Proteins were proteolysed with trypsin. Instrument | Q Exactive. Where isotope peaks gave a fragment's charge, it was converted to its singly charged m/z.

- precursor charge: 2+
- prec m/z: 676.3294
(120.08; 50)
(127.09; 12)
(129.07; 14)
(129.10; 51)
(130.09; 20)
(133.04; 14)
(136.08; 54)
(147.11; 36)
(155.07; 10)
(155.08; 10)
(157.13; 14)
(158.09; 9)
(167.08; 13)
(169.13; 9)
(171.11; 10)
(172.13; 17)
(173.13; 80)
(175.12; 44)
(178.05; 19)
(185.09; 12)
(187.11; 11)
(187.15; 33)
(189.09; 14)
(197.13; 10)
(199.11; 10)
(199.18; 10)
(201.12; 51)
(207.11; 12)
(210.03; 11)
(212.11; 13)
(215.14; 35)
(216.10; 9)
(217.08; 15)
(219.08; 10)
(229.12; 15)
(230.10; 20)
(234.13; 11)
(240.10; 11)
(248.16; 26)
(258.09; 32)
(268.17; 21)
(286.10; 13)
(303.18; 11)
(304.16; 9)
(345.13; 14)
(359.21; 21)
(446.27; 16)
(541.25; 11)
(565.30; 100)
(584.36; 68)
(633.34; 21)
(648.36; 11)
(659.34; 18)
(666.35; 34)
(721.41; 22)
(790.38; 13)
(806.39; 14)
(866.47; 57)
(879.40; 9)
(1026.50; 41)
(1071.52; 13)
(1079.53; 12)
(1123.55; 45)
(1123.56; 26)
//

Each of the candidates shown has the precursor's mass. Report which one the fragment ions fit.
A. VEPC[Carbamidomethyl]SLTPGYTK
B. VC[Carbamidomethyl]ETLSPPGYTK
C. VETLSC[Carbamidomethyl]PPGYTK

The answer is VEPC[Carbamidomethyl]SLTPGYTK, option A. Count the b and y ions that match: 8 for A, 3 for B and 5 for C.

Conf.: 99%
Peak identities: 129.10 y(1)-H2O; 130.09 y(1)-NH3; 133.04 imm(C(cam)); 136.08 imm(Y); 147.11 y(1); 201.12 a(2); 229.12 b(2); 248.16 y(2); 345.13 int. PC[Carbamidomethyl]S; 565.30 y(5); 666.35 y(6); 866.47 y(8); 1026.50 y(9); 1123.55 y(10)